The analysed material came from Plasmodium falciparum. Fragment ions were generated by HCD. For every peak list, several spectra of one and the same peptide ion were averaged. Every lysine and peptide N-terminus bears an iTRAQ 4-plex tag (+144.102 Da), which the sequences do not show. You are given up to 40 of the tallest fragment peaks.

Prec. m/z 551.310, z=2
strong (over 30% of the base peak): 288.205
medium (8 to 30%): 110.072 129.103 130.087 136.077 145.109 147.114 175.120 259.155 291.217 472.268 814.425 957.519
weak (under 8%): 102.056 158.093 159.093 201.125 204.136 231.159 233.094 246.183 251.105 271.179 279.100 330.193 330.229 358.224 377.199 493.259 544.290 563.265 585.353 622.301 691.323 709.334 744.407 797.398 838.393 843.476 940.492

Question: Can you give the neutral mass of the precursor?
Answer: 1100.605 Da, found by subtracting 1.00728 from the m/z and multiplying the difference by 2.

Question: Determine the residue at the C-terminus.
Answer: The residue is arginine (R).

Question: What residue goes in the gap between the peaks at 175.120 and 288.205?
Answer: With a residue mass of 113.084, leucine or isoleucine (L/I) matches the gap of 113.085.

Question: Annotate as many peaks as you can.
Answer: 145.11 = tag ion | 158.09 = y1-NH3 | 175.12 = y1 | 231.16 = a1 | 259.16 = b1 | 271.18 = y2-NH3 | 288.21 = y2 | 330.23 = a2 | 358.22 = b2 | 472.27 = b3 | 585.35 = b4 | 744.41 = y6 | 797.40 = b6-NH3 | 814.43 = b6 | 843.48 = y7

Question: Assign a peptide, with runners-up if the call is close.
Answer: NVNINDIR
Est. probability: 99%

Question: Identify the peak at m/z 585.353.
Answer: Assignment for m/z 585.353: b4, i.e. the first 4 residues (NVNI), charge 1+.